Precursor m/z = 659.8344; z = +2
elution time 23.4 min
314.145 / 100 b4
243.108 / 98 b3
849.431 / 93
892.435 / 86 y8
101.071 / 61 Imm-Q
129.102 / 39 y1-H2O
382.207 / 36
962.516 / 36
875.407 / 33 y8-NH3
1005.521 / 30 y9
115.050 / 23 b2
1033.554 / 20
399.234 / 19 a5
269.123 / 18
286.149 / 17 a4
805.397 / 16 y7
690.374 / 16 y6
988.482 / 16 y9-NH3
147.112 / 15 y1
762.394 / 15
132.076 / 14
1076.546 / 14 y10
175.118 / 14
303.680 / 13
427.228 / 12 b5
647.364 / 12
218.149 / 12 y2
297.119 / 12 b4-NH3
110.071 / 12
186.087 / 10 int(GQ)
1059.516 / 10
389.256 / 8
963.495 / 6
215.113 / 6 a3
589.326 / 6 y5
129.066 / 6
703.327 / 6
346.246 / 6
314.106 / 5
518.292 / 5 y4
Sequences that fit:
#1 GGQAISDTAEK(+43.01)AK - very likely
Modified residues: carbamylation on K11
Chemical formula: C53H91N17O22
Calculated monoisotopic mass: 1317.6525 Da
Precursor error: +1.4 ppm
Intensity explained: 66%
Order not fixed by the main ion series: E10-K11

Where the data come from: The origin of the sample is Burkholderia sp. H5.7(2011). Peptides were produced with trypsin as the protease. Acquisition instrument: Q Exactive.